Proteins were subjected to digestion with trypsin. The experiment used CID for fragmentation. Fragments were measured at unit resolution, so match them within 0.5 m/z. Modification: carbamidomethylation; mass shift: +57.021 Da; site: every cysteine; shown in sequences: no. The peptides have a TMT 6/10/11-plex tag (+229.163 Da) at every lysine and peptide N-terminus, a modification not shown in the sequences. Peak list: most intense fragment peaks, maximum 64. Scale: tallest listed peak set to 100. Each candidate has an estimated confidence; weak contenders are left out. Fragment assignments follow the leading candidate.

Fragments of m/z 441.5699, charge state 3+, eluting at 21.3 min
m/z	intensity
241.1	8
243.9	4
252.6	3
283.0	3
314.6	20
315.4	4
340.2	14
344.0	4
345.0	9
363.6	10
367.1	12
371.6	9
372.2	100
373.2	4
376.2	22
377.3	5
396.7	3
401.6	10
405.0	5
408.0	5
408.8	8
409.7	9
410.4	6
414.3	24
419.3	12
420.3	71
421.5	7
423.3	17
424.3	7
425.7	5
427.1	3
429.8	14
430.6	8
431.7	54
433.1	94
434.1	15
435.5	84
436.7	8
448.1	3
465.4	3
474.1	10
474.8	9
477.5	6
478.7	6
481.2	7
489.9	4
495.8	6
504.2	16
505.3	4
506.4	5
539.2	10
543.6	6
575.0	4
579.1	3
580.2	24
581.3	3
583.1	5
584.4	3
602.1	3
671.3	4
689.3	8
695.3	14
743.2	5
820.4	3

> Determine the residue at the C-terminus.
It is lysine (K).

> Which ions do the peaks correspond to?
{"b3²⁺": 314.6, "b1": 367.1, "b4²⁺": 372.2, "y1": 376.2, "y1 isotope": 377.3, "y2": 433.1, "y2 isotope": 434.1, "precursor-H2O³⁺": 435.5, "b6²⁺": 474.1, "y6²⁺": 478.7, "b2": 481.2, "y3": 580.2, "y3 isotope": 581.3, "y4": 695.3, "b4": 743.2}

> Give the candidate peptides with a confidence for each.
HNM(+15.99)DFGK
Chance of being right: 0.98

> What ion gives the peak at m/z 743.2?
m/z: 743.2 | Ion: b4 | Description: the first 4 residues (HNMD), charge 1+

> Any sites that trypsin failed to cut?
None present.